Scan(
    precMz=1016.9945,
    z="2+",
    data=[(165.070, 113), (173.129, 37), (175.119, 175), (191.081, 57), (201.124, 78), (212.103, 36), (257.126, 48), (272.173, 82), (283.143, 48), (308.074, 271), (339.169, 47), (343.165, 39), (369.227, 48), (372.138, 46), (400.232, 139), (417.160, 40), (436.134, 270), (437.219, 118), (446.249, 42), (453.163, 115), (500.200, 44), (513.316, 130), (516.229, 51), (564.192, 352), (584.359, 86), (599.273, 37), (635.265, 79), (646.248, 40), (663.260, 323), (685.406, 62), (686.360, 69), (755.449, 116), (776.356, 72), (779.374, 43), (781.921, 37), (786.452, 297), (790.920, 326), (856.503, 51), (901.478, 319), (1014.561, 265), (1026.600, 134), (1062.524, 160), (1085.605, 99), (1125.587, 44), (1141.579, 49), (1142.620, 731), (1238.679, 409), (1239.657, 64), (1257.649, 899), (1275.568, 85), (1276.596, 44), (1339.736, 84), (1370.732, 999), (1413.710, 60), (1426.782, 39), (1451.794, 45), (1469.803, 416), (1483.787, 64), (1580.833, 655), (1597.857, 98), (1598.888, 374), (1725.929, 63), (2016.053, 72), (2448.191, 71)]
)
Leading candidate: M[+15.9949]C[+57.0215]QQVIDGALDTTAIQRP - near certain
Mods: oxidation on M1 and carbamidomethylation on C2 | Chemical formula: C83H141N25O30S2 | Theoretical neutral mass: 2031.9718 Da | Error: +1.3 ppm | Intensity explained: 70% | Bond coverage: 15 of 17 | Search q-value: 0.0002 | Protein match: ANTAR domain protein (SRIMR7_02745, A0ABY3YSZ8) | Species: Streptomyces rimosus | Observed mass: 2031.974 Da | Order taken from the database: M1-C2, R17-P18
Fragment annotation: y13 1370.732 | y12 1257.649 | y11 1142.620 | y15-NH3 1580.833 | y14 1469.803 | b4 564.192 | y15-NH3 2+ 790.920 | b5 663.260 | y8 901.478 | y7 786.452 | b2 308.074 | b3 436.134 | y9 1014.561 | y3 400.232 | y4 513.316 | y10 1085.605 | y15 1597.857 | y5 584.359 | y2 272.173 | a5 635.265 | y16 1725.929 | y6 685.406 | internal C[+57.0215]QQV 516.229 | internal QQ 257.126 | b3-CH4SO 372.138 | y14-H2O 1451.794 | y11-NH3 1125.587 | internal C[+57.0215]QQ 417.160

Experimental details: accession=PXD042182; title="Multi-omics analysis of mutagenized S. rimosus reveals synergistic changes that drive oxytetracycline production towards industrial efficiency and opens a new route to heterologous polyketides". Material from Streptomyces rimosus subsp. rimosus was analysed. Conditions of this sample: material: cells. Digested with trypsin. For these measurements the instrument was Q Exactive HF. Fragment peaks have been charge-reduced to 1+ wherever their charge could be determined.